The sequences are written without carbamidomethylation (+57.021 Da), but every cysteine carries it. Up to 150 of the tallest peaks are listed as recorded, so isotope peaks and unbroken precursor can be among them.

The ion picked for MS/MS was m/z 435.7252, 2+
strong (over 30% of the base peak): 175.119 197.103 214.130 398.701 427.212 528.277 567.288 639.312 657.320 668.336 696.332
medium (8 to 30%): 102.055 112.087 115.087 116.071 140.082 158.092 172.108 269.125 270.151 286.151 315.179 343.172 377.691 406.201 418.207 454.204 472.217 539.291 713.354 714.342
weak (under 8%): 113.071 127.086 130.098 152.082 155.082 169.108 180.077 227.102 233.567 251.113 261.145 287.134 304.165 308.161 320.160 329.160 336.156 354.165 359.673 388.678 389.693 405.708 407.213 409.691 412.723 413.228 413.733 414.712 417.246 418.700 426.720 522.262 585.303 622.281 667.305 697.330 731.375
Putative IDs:
- RHHPGE(-18.01)R	strong
Modifications: dehydration on E6 | Formula: C36H55N17O9 | Calculated mass: 869.4369 Da | Mass error: -1.2 ppm | Share of listed intensity explained: 42% | Bond coverage: 4 of 6 | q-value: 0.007 | Source protein: Lysophospholipid acyltransferase (ALE1, Q08548) | Observed mass: 869.436 Da | Stretches of unproven order: H2-P4
Identified fragments:
175.119	y1
696.332	b6
528.277	b4
668.336	a6
567.288	b5-18
427.212	precursor-17^2
714.342	y6
158.092	y1-17
112.087	Imm-R-17
343.172	y3
269.125	y2-17
286.151	y2
585.303	b5
426.720	precursor-18^2
697.330	b6 iso1

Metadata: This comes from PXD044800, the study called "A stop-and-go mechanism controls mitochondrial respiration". The biological material was derived from Saccharomyces cerevisiae. Sample conditions: material: mitochondria. The proteins had been digested by trypsin. These spectra were measured on Orbitrap Exploris 480.